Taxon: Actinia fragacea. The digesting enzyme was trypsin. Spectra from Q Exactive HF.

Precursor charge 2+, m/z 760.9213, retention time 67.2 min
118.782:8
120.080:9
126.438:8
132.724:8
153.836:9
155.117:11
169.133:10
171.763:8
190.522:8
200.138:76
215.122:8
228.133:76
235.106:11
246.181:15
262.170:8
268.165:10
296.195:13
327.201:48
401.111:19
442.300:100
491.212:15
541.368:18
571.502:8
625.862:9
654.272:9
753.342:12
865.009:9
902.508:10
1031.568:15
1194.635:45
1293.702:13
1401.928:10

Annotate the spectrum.
y2+ 246.181
y4+ 442.300
y5+ 541.368
y9+ 1031.568
y10+ 1194.635
y11+ 1293.702
b2+ 228.133
b3+ 327.201
a2+ 200.138
internal VVP 296.195
internal DEFV 491.212
immonium F 120.080

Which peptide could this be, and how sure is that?
1. NLVYDEFVVPVVK (0.99)

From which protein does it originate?
Uncharacterized protein LOC116298550 (LOC116298550, A0A6P8I4U7, Actinia tenebrosa), residues 257 to 269; the same sequence is also encoded elsewhere (other genes: 1).

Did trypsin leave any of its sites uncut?
Zero.

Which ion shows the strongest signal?
m/z 442.300, ion y4+, the last 4 residues (PVVK), charge 1+.

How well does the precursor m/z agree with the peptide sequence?
Calculated m/z: 760.9216; error: -0.4 ppm.